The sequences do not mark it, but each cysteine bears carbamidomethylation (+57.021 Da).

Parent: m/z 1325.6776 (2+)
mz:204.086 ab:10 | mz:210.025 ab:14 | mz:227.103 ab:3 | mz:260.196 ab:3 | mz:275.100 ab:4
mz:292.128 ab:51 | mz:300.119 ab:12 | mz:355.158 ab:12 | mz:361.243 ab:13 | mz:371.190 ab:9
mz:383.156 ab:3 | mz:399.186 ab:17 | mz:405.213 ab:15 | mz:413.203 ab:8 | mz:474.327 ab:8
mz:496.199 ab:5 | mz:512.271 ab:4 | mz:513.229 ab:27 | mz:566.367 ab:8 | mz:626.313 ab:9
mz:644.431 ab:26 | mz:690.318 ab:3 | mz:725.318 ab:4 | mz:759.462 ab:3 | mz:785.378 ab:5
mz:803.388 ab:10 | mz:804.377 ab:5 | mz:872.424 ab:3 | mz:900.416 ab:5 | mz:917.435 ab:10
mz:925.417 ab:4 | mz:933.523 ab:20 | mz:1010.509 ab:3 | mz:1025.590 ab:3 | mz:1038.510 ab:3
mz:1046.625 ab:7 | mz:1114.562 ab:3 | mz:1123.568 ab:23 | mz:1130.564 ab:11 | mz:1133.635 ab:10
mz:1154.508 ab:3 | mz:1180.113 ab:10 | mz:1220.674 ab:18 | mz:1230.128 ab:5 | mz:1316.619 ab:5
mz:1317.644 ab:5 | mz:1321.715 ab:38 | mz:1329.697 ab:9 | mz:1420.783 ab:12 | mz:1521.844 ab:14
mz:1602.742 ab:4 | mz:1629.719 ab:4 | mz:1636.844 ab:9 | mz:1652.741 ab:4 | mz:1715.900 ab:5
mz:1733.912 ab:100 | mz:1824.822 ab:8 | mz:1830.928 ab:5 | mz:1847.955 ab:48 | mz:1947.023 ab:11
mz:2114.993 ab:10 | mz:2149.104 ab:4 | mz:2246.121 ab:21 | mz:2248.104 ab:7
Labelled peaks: y2 at 260.196 | y3 at 361.243 | y4 at 474.327 | y6 at 644.431 | y7 at 759.462 | y9 at 933.523 | y11 at 1133.635 | y12 at 1220.674 | y13 at 1321.715 | y14 at 1420.783 | y15 at 1521.844 | y16 at 1636.844 | y17 at 1733.912 | y18 at 1847.955 | y19 at 1947.023 | y21 at 2149.104 | y22 at 2246.121 | y22²⁺ at 1123.568 | y23²⁺ at 1180.113 | b2 at 292.128 | b3 at 405.213 | b7 at 803.388 | b8 at 917.435 | y17-H2O at 1715.900 | y18-NH3 at 1830.928 | y22-H2O²⁺ at 1114.562 | b2-NH3 at 275.100 | b7-H2O at 785.378 | b8-NH3 at 900.416 | internal PSD at 300.119 | internal PSDV at 399.186 | internal LPSD at 413.203 | internal PSDVN at 513.229
Interpretation: YQLPSDVNPDTVTSSLSSDGLLTIK
Posterior probability: 99%
Modified residues: none
Calculated mass: 2649.3385 Da
Precursor mass error: +0.8 ppm
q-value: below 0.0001
Source protein: Protein lethal(2)essential for life (l(2)efl, P82147)
Residues the ladder does not order: Y1-Q2, S5-D6, S15-L16, G20-L21, I24-K25

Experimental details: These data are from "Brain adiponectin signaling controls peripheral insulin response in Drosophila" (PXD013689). The specimen is from Drosophila melanogaster. Anti-Myc µMACS immunoprecipitation from whole larval lysate, SDS elution, trypsin digestion, nanoLC-MS/MS on EASY-nLC 1000 with Q Exactive Plus; Mascot/Proline identification, spectral-count quantification with an edgeR negative-binomial test. Sample details: material: whole larvae lysate; extract: anti-Myc immunoprecipitation. Proteins were digested with trypsin.